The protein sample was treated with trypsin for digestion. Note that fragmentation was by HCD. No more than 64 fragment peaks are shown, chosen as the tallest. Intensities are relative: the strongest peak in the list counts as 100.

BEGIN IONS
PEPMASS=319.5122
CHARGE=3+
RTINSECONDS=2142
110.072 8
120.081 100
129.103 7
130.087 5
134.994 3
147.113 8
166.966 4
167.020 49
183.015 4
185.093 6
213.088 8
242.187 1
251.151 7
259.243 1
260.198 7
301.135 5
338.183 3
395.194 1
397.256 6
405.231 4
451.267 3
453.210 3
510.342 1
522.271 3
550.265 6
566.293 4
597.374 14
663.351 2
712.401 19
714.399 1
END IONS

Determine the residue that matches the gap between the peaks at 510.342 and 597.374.
gap=87.032; residue=serine (S); residue mass=87.032

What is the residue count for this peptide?
Residues: 8.

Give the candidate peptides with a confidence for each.
FPN[Deamidated]SLHLK
Estimated confidence: 0.99

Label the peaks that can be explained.
y1 147.113 | y2 260.198 | y3 397.256 | y4 510.342 | y5 597.374 | y6 712.401 | y7^2 405.231 | y1-H2O 129.103 | y1-NH3 130.087 | y2-H2O 242.187 | int(PN[Deamidated]-CO) 185.093 | int(PN[Deamidated]) 213.088 | int(LH) 251.151 | int(SLH) 338.183 | int(SLHL) 451.267 | int(N[Deamidated]SLH) 453.210 | int(PN[Deamidated]SLH) 550.265 | int(PN[Deamidated]SLHL) 663.351 | Imm-H 110.072 | Imm-F 120.081

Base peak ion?
For m/z 120.081, the assignment is Imm-F: the immonium ion of phenylalanine.

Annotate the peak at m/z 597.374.
It is y5 at m/z 597.374: the last 5 residues (SLHLK), charge 1+.

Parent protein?
Leucine-rich repeat-containing protein 49 (LRRC49, Q8IUZ0), residues 465 to 472.